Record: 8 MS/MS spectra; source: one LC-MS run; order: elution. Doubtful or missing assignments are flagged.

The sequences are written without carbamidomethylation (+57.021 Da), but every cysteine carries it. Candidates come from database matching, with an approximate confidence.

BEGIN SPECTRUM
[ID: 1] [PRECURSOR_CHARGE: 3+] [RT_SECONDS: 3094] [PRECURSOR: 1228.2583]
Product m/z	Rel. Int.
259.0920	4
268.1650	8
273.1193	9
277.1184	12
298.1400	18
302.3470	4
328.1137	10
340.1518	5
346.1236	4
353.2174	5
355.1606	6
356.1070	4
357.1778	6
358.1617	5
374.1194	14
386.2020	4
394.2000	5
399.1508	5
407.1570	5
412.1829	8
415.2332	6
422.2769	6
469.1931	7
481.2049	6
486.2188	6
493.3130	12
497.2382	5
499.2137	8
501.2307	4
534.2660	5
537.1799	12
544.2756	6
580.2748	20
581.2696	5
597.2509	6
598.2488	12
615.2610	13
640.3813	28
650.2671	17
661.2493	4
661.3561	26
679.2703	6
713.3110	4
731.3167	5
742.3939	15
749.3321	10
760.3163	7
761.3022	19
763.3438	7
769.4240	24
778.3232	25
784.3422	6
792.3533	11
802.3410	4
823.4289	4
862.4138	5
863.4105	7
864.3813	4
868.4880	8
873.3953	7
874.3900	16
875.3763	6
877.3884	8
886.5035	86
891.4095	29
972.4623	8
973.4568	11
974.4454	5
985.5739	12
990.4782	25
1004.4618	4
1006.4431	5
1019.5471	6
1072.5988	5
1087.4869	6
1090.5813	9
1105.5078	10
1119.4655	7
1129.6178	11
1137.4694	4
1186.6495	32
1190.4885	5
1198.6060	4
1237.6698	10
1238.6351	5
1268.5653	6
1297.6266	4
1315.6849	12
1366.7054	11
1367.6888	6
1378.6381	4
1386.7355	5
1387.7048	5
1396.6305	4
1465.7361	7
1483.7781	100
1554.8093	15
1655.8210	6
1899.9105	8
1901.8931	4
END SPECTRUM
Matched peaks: y3 +FEV at 394.2000, y6 +PVA at 661.3561, y8 +PK at 886.5035, y9 +V at 985.5739, y10 +S at 1072.5988, y11 +G at 1129.6178, y12 +G at 1186.6495, y13 +E at 1315.6849, y14 +A at 1386.7355, y15 +P at 1483.7781, y15²⁺ at 742.3939, y16 +A at 1554.8093, y19 +DET at 1899.9105, b3 +QID at 357.1778, b4 +E at 486.2188, b5 +E at 615.2610, b6 +Y at 778.3232, b7 +L at 891.4095, b8 +V at 990.4782, b9 +D at 1105.5078, b10 +Y at 1268.5653, b11 +Q at 1396.6305, y8-H2O at 868.4880, b3-NH3 at 340.1518, b4-NH3 at 469.1931, b5-H2O at 597.2509, b6-H2O at 760.3163, b6-NH3 at 761.3022, b7-H2O at 873.3953, b7-NH3 at 874.3900, b8-H2O at 972.4623, b8-NH3 at 973.4568, b9-H2O at 1087.4869, a7 at 863.4105, internal-EE at 259.0920, internal-PVA at 268.1650, internal-QSG at 273.1193, internal-FE at 277.1184, internal-PAE at 298.1400, internal-DET-H2O at 328.1137, internal-DET at 346.1236, internal-PAEG at 355.1606, internal-DEE-H2O at 356.1070, internal-IDE at 358.1617, internal-DEE at 374.1194, internal-SGQI at 386.2020, internal-DYQ at 407.1570, internal-PAEGG at 412.1829, internal-PVAF at 415.2332, internal-VPKP at 422.2769, internal-PKPVA at 493.3130, internal-PAEGGS at 499.2137, internal-DEEY at 537.1799, internal-PVAFE at 544.2756, internal-PKPVAF at 640.3813, b5-H2O+i at 598.2488
Likeliest peptide: QIDEEYLVDYQSGQIDETAPAEGGSVPKPVAFEV with an M+2 precursor [almost certain, 98%]
Monoisotopic mass: 3679.7417 Da; Matched intensity: 72%; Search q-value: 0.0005

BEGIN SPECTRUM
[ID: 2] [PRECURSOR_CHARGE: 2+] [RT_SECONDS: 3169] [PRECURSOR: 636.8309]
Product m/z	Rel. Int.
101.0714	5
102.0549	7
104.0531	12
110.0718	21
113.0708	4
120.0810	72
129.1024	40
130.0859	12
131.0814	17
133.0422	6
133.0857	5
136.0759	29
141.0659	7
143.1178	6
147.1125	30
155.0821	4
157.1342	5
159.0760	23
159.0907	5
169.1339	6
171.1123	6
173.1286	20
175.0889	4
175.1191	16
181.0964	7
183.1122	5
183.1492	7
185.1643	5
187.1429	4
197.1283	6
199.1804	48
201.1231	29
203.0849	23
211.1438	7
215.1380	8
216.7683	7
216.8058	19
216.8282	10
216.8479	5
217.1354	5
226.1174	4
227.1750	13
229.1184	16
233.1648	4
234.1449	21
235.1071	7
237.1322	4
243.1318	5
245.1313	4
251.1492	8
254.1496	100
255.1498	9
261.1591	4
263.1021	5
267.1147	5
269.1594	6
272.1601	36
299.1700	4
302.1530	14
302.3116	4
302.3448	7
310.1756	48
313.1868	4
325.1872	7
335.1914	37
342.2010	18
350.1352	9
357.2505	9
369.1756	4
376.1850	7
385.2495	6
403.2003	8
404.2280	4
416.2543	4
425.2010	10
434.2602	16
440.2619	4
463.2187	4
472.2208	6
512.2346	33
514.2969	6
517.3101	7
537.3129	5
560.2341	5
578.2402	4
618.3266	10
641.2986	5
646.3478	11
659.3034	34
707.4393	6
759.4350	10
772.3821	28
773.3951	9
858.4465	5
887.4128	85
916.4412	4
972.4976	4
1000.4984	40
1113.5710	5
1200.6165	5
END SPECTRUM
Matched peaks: y1 +K at 147.1125, y2 +Y at 310.1756, y3 +D at 425.2010, y4 +S at 512.2346, y5 +F at 659.3034, y6 +L at 772.3821, y7 +D at 887.4128, y8 +I at 1000.4984, y9 +L at 1113.5710, y10 +S at 1200.6165, b2 +AS at 159.0760, b3 +L at 272.1601, y1-H2O at 129.1024, y1-NH3 at 130.0859, y5-H2O at 641.2986, b2-H2O at 141.0659, b3-H2O at 254.1496, a2 at 131.0814, internal-SL-CO at 173.1286, internal-SL-H2O at 183.1122, internal-LI-CO at 199.1804, internal-SL at 201.1231, internal-LI at 227.1750, internal-ID at 229.1184, internal-LF-CO at 233.1648, internal-FS at 235.1071, internal-LF at 261.1591, internal-LID at 342.2010, internal-FSD at 350.1352, internal-DLF at 376.1850, internal-DLFS at 463.2187, Imm-F at 120.0810, Imm-Y at 136.0759
Likeliest peptide: ASLIDLFSDYK with an M+1 precursor [almost certain, 99%]
Monoisotopic mass: 1270.6445 Da; Matched intensity: 62%; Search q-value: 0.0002

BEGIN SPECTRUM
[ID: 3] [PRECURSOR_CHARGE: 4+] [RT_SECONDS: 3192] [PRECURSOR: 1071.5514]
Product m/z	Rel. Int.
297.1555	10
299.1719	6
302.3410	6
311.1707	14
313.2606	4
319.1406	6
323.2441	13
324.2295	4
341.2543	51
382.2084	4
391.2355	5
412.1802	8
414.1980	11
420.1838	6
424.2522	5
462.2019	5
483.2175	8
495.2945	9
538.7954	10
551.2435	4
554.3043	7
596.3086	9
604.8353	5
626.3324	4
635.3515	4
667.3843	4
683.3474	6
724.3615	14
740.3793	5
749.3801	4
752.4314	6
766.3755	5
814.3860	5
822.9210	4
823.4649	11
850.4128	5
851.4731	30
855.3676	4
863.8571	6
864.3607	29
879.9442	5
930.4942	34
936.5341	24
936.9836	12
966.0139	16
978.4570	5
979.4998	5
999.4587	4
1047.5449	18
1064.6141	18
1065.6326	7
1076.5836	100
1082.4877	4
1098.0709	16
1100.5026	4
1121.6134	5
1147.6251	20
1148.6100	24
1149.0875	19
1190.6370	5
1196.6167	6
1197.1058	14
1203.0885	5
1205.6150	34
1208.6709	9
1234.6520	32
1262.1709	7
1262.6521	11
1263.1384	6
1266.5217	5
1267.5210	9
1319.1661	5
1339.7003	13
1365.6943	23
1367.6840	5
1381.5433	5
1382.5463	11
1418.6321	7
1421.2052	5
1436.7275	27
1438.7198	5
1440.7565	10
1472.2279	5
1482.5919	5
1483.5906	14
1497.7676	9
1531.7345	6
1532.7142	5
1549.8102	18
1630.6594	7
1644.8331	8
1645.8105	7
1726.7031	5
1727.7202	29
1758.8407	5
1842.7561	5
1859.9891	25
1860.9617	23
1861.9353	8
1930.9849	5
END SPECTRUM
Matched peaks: y5 at 667.3843, y7 +PS at 851.4731, y9 +PQ at 1076.5836, y9²⁺ at 538.7954, y10 +A at 1147.6251, y11 +S at 1234.6520, y12 +M at 1365.6943, y12²⁺ at 683.3474, y13 +A at 1436.7275, y14 +L at 1549.8102, y17 +PNV at 1859.9891, y17²⁺ at 930.4942, y18 +A at 1930.9849, y18²⁺ at 966.0139, y19²⁺ +Y at 1047.5449, y20²⁺ +T at 1098.0709, y21²⁺ +T at 1148.6100, y22²⁺ +N at 1205.6150, y23²⁺ +I at 1262.1709, y24²⁺ +N at 1319.1661, y26²⁺ +GF at 1421.2052, b3 +KLV at 341.2543, b7 at 752.4314, b8 +A at 823.4649, b9 +L at 936.5341, b10 +Q at 1064.6141, b11 +G at 1121.6134, b12 +S at 1208.6709, b12²⁺ at 604.8353, b13 +M at 1339.7003, b14 +T at 1440.7565, b15 +G at 1497.7676, b15²⁺ at 749.3801, b16 +F at 1644.8331, b16²⁺ at 822.9210, b17²⁺ +N at 879.9442, y22-H2O²⁺ at 1196.6167, y22-NH3²⁺ at 1197.1058, b3-H2O at 323.2441, b3-NH3 at 324.2295, b12-H2O at 1190.6370, b15-H2O²⁺ at 740.3793, b23-NH3²⁺ at 1203.0885, a3 at 313.2606, internal-PAQ at 297.1555, internal-LQG at 299.1719, internal-PNV at 311.1707, internal-GFN at 319.1406, internal-APNV at 382.2084, internal-PAQD at 412.1802, internal-TGFN at 420.1838, internal-PNVL at 424.2522, internal-PAQDA at 483.2175, internal-PNVLA at 495.2945, internal-PNVLAM at 626.3324
Likeliest peptide: KLVPAQDALQGSMTGFNINTTYAPNVLAMSAPQPSHELLR with an M+2 precursor [highly likely, 95%]
Monoisotopic mass: 4280.1722 Da; Matched intensity: 68%; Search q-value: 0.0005

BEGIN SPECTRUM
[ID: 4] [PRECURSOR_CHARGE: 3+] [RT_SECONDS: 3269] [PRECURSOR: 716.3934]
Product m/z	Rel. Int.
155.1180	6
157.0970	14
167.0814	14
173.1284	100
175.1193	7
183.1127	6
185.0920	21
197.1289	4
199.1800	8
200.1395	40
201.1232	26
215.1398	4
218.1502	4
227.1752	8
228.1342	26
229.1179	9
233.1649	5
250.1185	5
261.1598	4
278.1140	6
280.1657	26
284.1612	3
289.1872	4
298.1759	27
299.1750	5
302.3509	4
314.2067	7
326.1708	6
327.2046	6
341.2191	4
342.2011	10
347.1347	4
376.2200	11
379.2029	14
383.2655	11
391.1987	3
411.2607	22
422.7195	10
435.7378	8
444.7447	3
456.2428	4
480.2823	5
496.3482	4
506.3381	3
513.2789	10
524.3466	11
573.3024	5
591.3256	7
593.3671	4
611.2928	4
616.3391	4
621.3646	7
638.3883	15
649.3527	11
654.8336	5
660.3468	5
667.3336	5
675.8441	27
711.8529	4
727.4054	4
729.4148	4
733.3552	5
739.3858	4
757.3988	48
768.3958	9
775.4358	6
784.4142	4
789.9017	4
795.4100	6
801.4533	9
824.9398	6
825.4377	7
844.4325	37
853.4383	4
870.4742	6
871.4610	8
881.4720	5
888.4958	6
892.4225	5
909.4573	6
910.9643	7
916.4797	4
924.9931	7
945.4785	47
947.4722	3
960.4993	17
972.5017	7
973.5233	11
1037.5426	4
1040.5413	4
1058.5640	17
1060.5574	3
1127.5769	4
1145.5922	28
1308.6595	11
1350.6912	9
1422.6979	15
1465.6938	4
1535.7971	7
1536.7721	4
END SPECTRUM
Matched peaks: y2 +AK at 218.1502, y3 +A at 289.1872, y4 +S at 376.2200, y5 +H at 513.2789, y6 +F at 660.3468, y7 +P at 757.3988, y7²⁺ at 379.2029, y8 +S at 844.4325, y8²⁺ at 422.7195, y9 +T at 945.4785, y10 +L at 1058.5640, y11 +S at 1145.5922, y11²⁺ at 573.3024, y12 +Y at 1308.6595, y12²⁺ at 654.8336, y13 +N at 1422.6979, y13²⁺ at 711.8529, y14 +L at 1535.7971, y14²⁺ at 768.3958, y15²⁺ +L at 824.9398, y17²⁺ +SL at 924.9931, y18²⁺ +P at 973.5233, y18³⁺ at 649.3527, b2 +SL at 201.1232, b3 +P at 298.1759, y2-H2O at 200.1395, y7-H2O at 739.3858, y11-H2O at 1127.5769, y17-NH3²⁺ at 916.4797, b2-H2O at 183.1127, b3-H2O at 280.1657, b5-H2O at 480.2823, b6-H2O at 593.3671, a2 at 173.1284, internal-PS-CO at 157.0970, internal-PS-H2O at 167.0814, internal-PS at 185.0920, internal-LT-H2O at 197.1289, internal-LL-CO at 199.1800, internal-LT at 215.1398, internal-LL at 227.1752, internal-LN at 228.1342, internal-NY-CO at 250.1185, internal-NY at 278.1140, internal-SLL at 314.2067, internal-LLN at 341.2191, internal-LNY at 391.1987, internal-LPSL at 411.2607, internal-PSLLL at 524.3466, internal-PFHSAA at 611.2928, internal-PSLLLN at 638.3883, y15²⁺+i at 825.4377
Likeliest peptide: SLPSLLLNYSLTSPFHSAAK with an M+1 precursor [almost certain, 99%]
Monoisotopic mass: 2145.1470 Da; Matched intensity: 72%; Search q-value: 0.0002

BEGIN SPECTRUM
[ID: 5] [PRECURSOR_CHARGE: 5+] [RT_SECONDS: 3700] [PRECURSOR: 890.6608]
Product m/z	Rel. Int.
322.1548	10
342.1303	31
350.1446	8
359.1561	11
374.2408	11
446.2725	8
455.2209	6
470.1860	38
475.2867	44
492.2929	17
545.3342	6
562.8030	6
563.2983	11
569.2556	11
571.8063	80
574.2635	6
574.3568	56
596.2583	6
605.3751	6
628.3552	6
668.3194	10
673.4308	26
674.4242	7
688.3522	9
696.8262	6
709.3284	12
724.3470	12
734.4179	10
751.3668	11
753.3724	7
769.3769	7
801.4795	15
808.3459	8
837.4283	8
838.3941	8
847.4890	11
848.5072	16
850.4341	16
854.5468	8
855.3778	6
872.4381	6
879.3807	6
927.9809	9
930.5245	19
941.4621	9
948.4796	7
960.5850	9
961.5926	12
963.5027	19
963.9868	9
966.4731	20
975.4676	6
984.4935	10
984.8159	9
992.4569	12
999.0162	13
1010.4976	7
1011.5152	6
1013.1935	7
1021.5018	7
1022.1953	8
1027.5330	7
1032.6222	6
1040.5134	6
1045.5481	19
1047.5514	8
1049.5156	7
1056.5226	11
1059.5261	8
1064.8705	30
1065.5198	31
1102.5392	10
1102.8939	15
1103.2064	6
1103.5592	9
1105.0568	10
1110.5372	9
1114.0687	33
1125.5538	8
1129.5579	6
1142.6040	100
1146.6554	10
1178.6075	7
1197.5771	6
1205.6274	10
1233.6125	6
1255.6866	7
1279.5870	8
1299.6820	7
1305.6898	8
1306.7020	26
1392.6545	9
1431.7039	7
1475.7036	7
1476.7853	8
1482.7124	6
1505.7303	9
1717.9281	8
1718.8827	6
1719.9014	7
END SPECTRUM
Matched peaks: y3 +VQK at 374.2408, y4 +T at 475.2867, y5 +V at 574.3568, y6 +V at 673.4308, y7 +Q at 801.4795, y8 +E at 930.5245, y9 +D at 1045.5481, y10 +P at 1142.6040, y10²⁺ at 571.8063, y11 +I at 1255.6866, y11²⁺ at 628.3552, b2 +WY at 350.1446, b6 at 808.3459, b7 +A at 879.3807, b8 +L at 992.4569, b11 +ATD at 1279.5870, b12 +L at 1392.6545, b12²⁺ at 696.8262, b13 +L at 1505.7303, b13²⁺ at 753.3724, b15 +LV at 1717.9281, b16²⁺ +H at 927.9809, b17²⁺ +A at 963.5027, b18²⁺ +A at 999.0162, b20²⁺ +TE at 1114.0687, b23³⁺ +KPY at 872.4381, b28³⁺ at 1064.8705, y9-H2O at 1027.5330, y10-H2O²⁺ at 562.8030, y10-NH3²⁺ at 563.2983, y31-NH3²⁺ at 1719.9014, b15-H2O²⁺ at 850.4341, b20-H2O²⁺ at 1105.0568, a2 at 322.1548, internal-PDE at 342.1303, internal-PDEQ at 470.1860, internal-PDEQV at 569.2556, internal-PDEQVV at 668.3194
Likeliest peptide: WYSYHAALATDLLLVHAATEKPYGFMIEIPDEQVVTVQK with an M+2 precursor [almost certain, 99%]
Monoisotopic mass: 4446.2610 Da; Matched intensity: 56%; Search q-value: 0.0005

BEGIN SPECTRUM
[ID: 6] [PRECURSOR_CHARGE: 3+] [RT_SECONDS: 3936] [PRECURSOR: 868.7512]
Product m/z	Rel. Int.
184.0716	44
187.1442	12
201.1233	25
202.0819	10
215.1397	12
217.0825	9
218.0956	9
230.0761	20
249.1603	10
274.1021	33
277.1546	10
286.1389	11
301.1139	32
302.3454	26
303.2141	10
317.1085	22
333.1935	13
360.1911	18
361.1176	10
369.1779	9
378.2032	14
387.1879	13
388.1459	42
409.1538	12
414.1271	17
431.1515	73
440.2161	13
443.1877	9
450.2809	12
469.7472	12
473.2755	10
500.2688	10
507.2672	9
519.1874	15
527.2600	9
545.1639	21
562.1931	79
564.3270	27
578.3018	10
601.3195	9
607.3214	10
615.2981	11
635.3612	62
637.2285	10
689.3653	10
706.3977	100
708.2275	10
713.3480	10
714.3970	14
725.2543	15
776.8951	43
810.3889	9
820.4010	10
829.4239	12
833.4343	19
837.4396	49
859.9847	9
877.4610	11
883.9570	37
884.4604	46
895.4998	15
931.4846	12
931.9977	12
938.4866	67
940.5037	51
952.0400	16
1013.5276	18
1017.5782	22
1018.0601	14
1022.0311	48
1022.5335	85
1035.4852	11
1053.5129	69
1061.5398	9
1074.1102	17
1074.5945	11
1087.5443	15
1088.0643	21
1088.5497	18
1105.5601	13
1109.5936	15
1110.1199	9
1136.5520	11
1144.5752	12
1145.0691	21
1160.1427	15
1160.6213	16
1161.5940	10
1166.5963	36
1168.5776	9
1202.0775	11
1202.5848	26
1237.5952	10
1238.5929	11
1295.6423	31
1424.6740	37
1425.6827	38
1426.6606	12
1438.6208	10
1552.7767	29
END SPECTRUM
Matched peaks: y2 +RK at 303.2141, y3 +F at 450.2809, y4 +N at 564.3270, y5 +A at 635.3612, y6 +A at 706.3977, y7 +M at 837.4396, y8 +T at 938.4866, y8²⁺ at 469.7472, y9 +D at 1053.5129, y9²⁺ at 527.2600, y10 +I at 1166.5963, y11 +E at 1295.6423, y12 +E at 1424.6740, y13 +K at 1552.7767, y13²⁺ at 776.8951, y14²⁺ +I at 833.4343, y15²⁺ +T at 883.9570, y16²⁺ +L at 940.5037, y17²⁺ +Y at 1022.0311, y18²⁺ +M at 1087.5443, y19²⁺ +N at 1144.5752, y20²⁺ +D at 1202.0775, y21²⁺ +A at 1237.5952, b2 +[+43.0058]-SA at 202.0819, b3 +D at 317.1085, b4 +N at 431.1515, b5 +M at 562.1931, b6 +Y at 725.2543, y6-NH3 at 689.3653, b2-H2O at 184.0716, b4-NH3 at 414.1271, b5-NH3 at 545.1639, b6-NH3 at 708.2275, internal-LT-CO at 187.1442, internal-LT at 215.1397, internal-DT at 217.0825, internal-DN at 230.0761, internal-YL-CO at 249.1603, internal-YL at 277.1546, internal-ADN at 301.1139, internal-YLT-H2O at 360.1911, internal-DNM at 361.1176, internal-KEE-H2O at 369.1779, internal-YLT at 378.2032, internal-KEE at 387.1879, internal-NMY at 409.1538, internal-IKEE at 500.2688, y15²⁺+i at 884.4604, y17²⁺+i at 1022.5335, y19²⁺+i at 1145.0691, y20²⁺+i at 1202.5848, y12+i at 1425.6827
Likeliest peptide: [+43.0058]-SADNMYLTIKEEIDTMAANFRK [highly likely, 85%]
Monoisotopic mass: 2603.2360 Da; Matched intensity: 69%; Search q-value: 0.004

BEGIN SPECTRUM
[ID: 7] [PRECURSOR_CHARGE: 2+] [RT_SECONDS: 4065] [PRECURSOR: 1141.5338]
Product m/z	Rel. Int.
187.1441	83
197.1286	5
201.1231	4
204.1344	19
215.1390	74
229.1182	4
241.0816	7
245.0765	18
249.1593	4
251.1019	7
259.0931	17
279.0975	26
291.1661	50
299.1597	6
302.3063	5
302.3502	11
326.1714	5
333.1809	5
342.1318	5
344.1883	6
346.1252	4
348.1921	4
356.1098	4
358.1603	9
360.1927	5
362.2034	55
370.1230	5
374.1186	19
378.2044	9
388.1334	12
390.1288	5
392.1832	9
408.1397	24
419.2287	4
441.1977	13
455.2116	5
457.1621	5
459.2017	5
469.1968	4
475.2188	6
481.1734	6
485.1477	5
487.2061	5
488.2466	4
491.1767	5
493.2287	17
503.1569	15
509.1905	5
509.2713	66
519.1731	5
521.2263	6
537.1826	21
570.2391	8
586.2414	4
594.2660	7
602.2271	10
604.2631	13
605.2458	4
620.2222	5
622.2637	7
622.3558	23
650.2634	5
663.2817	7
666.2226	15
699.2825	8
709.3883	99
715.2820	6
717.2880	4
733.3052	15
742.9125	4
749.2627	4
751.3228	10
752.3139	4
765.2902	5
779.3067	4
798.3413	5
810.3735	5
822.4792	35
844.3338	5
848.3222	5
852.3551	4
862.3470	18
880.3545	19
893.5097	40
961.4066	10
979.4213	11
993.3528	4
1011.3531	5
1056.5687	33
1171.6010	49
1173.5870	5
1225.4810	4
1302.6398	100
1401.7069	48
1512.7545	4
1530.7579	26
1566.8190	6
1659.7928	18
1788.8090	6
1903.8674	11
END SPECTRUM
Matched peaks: y2 +GK at 204.1344, y3 +S at 291.1661, y4 +A at 362.2034, y5 +F at 509.2713, y6 +L at 622.3558, y7 +S at 709.3883, y8 +I at 822.4792, y9 +A at 893.5097, y10 +Y at 1056.5687, y11 +D at 1171.6010, y12 +M at 1302.6398, y13 +V at 1401.7069, y14 +E at 1530.7579, y15 +E at 1659.7928, y17 +DE at 1903.8674, b2 +TL at 215.1390, b3 +Y at 378.2044, b4 +D at 493.2287, b7 +EEE at 880.3545, b8 +V at 979.4213, b2-H2O at 197.1286, b3-H2O at 360.1927, b4-H2O at 475.2188, b5-H2O at 604.2631, b6-H2O at 733.3052, b7-H2O at 862.3470, b8-H2O at 961.4066, a2 at 187.1441, internal-IS at 201.1231, internal-EV at 229.1182, internal-EE-H2O at 241.0816, internal-DE at 245.0765, internal-YD-CO at 251.1019, internal-EE at 259.0931, internal-YD at 279.0975, internal-YAI at 348.1921, internal-DEE-H2O at 356.1098, internal-EEV at 358.1603, internal-EEE-H2O at 370.1230, internal-DEE at 374.1186, internal-EEE at 388.1334, internal-YDE-H2O at 390.1288, internal-LYD at 392.1832, internal-YDE at 408.1397, internal-SLFA at 419.2287, internal-MDYA at 481.1734, internal-EEEV at 487.2061, internal-LYDE at 521.2263, internal-YDEE at 537.1826
Likeliest peptide: TLYDEEEVMDYAISLFASGK with an M+1 precursor [almost certain, 99%]
Monoisotopic mass: 2280.0508 Da; Matched intensity: 80%; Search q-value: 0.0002

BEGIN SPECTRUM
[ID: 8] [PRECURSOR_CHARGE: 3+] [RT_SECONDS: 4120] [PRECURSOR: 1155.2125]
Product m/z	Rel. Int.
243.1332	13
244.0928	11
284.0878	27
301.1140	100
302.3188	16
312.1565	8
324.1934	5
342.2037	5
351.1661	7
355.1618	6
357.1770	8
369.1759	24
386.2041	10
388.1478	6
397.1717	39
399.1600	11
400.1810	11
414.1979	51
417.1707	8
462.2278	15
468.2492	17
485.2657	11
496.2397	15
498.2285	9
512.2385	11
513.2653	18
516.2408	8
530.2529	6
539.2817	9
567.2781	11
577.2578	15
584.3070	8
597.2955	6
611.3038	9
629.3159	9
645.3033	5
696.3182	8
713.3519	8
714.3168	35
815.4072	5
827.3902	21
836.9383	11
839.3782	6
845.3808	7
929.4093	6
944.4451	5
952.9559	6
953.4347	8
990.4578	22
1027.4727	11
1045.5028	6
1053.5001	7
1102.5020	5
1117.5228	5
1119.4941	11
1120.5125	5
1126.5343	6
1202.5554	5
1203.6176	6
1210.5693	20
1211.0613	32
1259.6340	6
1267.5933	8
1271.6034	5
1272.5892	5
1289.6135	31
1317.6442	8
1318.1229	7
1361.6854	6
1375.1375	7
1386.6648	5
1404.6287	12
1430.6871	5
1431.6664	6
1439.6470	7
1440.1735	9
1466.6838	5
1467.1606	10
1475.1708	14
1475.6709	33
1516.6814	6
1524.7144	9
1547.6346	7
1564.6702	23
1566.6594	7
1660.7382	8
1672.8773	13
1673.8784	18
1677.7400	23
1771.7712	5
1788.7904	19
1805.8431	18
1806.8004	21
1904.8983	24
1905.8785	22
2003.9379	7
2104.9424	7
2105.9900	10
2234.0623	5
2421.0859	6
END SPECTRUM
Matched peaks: y4 at 462.2278, y5 +D at 577.2578, y6 +H at 714.3168, y7 +L at 827.3902, y8 +Y at 990.4578, y9 +E at 1119.4941, y11 +GL at 1289.6135, y11²⁺ at 645.3033, y12 +D at 1404.6287, y13 +C at 1564.6702, y14 +L at 1677.7400, y14²⁺ at 839.3782, y15 +Q at 1805.8431, y16 +V at 1904.8983, y16²⁺ at 952.9559, y17 +V at 2003.9379, y19 +ET at 2234.0623, y19²⁺ at 1117.5228, y20²⁺ +W at 1210.5693, y22²⁺ +TI at 1317.6442, y23²⁺ +D at 1375.1375, y24²⁺ +E at 1439.6470, y25²⁺ +A at 1475.1708, y26²⁺ +V at 1524.7144, b3 +GNE at 301.1140, b4 +L at 414.1979, b5 +V at 513.2653, b6 +A at 584.3070, b7 +E at 713.3519, b9 +DT at 929.4093, y9-NH3 at 1102.5020, y11-H2O at 1271.6034, y11-NH3 at 1272.5892, y13-NH3 at 1547.6346, y14-NH3 at 1660.7382, y15-NH3 at 1788.7904, y16-NH3²⁺ at 944.4451, y25-NH3²⁺ at 1466.6838, b3-NH3 at 284.0878, b4-NH3 at 397.1717, b5-NH3 at 496.2397, b6-NH3 at 567.2781, b7-NH3 at 696.3182, a4 at 386.2041, internal-EL at 243.1332, internal-NE at 244.0928, internal-ELV-H2O at 324.1934, internal-ELV at 342.2037, internal-NEL at 357.1770, internal-DTIW at 516.2408, y20²⁺+i at 1211.0613, y25²⁺+i at 1475.6709
Likeliest peptide: GNELVAEDTIWETVVQLCDGLEYLHDNSNK with an M+2 precursor [more likely than not, 70%]; alternatively GNELVAEDTIWETVVQ[+0.9840]LCDGLEYLHDNSNK with an M+1 precursor [less likely, 25%]

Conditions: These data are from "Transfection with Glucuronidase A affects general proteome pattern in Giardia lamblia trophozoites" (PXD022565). The sample is from Giardia duodenalis assemblage B. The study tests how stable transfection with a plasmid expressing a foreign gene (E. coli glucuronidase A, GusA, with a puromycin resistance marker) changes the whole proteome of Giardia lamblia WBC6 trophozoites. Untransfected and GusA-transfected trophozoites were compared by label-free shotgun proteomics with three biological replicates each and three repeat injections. Trophozoite pellets lysed in 8 M urea, reduced, alkylated, acetone precipitated, trypsin digested; 500 ng injected in triplicate on EASY-nLC 1000 C18 60 min gradient, Q Exactive HF, top-15 data-dependent acquisition. Experimental condition: strain: WBC6; material: trophozoites; genotype: wild type (untransfected); medium: modified TYI-S-33. Digest: trypsin. Note that the data were acquired on Q Exactive HF with HCD fragmentation.